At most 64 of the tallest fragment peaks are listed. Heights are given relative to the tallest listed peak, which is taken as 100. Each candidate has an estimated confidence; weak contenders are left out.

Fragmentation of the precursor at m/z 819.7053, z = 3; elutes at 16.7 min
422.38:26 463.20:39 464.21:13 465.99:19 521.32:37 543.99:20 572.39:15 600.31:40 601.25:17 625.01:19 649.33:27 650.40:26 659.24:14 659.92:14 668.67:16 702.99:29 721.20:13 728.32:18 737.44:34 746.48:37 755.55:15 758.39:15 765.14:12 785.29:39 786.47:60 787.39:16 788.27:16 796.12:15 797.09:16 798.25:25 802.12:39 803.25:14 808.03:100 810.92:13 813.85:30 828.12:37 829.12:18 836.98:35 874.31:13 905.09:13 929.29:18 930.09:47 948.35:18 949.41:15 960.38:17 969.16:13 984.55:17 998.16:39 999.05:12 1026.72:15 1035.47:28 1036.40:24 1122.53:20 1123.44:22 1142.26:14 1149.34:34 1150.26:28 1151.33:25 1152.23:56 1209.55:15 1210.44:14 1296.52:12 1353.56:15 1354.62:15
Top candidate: (+304.21)-SEQHGSSSGSSSSYGQHGSGSR [99%]
Mods: a TMTpro tag on the N-terminus
Formula: C90[13C]7H150N32[15N]2O41
Mass error: +2.7 ppm
Intensity explained: 55%
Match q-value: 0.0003
Protein match: Hornerin (HRNR, Q86YZ3)
Measured neutral mass: 2456.094 Da
Residues whose order the peaks leave open: S1-E2, S19-S21
Ions assigned:
422.38:26(b5++) 463.20:39(y5) 464.21:13(y5 isotope) 465.99:19(n/a) 521.32:37(b2) 543.99:20(n/a) 572.39:15(n/a) 600.31:40(y6) 601.25:17(y6 isotope) 625.01:19(b10++) 649.33:27(b3) 650.40:26(n/a) 659.24:14(n/a) 659.92:14(n/a) 668.67:16(n/a) 702.99:29(b12-H2O++) 721.20:13(n/a) 728.32:18(y7) 737.44:34(n/a) 746.48:37(b13-H2O++) 755.55:15(b13++ or y16-H2O++) 758.39:15(a4) 765.14:12(n/a) 785.29:39(y8) 786.47:60(b4) 787.39:16(b4 isotope) 788.27:16(n/a) 796.12:15(n/a) 797.09:16(n/a) 798.25:25(n/a) 802.12:39(n/a) 803.25:14(n/a) 808.03:100(y17++) 810.92:13(n/a) 813.85:30(precursor-H2O+++) 828.12:37(n/a) 829.12:18(n/a) 836.98:35(b14++) 874.31:13(n/a) 905.09:13(y19++) 929.29:18(n/a) 930.09:47(n/a) 948.35:18(y9) 949.41:15(n/a) 960.38:17(n/a) 969.16:13(y20++) 984.55:17(n/a) 998.16:39(b17++) 999.05:12(n/a) 1026.72:15(b18++) 1035.47:28(y10) 1036.40:24(n/a) 1122.53:20(y11) 1123.44:22(n/a) 1142.26:14(b21++) 1149.34:34(n/a) 1150.26:28(n/a) 1151.33:25(n/a) 1152.23:56(n/a) 1209.55:15(y12) 1210.44:14(y12 isotope) 1296.52:12(y13) 1353.56:15(y14) 1354.62:15(y14 isotope)

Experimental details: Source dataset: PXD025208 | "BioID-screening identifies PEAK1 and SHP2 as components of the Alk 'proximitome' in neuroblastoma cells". In terms of species, the sample is from Homo sapiens. Experimental condition: strain: neuroblastoma cell line expressing inducible ALK-BirA*; material: cells; extract: streptavidin pull-down of biotinylated proteins. The peptides come from proteins digested with trypsin. Instrument and fragmentation method: Orbitrap Fusion Lumos, CID. Expect fragment mass errors of up to 0.5 m/z.